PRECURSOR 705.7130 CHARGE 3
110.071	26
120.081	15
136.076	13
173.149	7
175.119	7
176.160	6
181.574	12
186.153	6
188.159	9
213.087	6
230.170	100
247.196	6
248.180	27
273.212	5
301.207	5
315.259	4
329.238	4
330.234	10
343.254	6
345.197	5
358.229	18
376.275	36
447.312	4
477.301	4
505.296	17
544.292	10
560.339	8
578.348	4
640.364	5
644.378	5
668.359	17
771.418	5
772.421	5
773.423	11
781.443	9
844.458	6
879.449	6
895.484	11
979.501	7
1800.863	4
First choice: (+229.16)-QFYINVEREEW(+15.99)K(+229.16) [90%]
Bond coverage: 7 of 11; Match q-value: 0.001; Stretches of unproven order: V6-E10
Matched peaks:
376.275,y(1)
578.348,y(2)
879.449,y(11)^2
358.229,b(1)
505.296,b(2)
668.359,b(3)
781.443,b(4)
895.484,b(5)
560.339,y(2)-H2O
345.197,y(3)-H2O^2
330.234,a(1)
477.301,a(2)
120.081,F immonium
136.076,Y immonium
230.170,tag ion

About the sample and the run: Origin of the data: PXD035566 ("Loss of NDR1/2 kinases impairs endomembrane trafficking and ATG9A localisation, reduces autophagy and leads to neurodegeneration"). The biological material was derived from Mus musculus. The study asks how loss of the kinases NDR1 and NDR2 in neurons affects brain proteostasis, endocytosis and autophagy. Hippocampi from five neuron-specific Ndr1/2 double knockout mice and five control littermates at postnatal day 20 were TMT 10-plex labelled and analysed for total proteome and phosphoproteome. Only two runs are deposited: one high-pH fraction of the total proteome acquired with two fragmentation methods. Conditions of this sample: strain: C57BL/6J background; material: hippocampus; time: postnatal day 20; extract: total proteome (phospho-enrichment flow-through), high-pH reversed-phase fraction; tmt mix: 5 control and 5 Ndr1/2 double knockout hippocampi; fraction: high-pH fraction 4. Digestion was done with trypsin. Recorded with HCD fragmentation (instrument: Orbitrap Eclipse).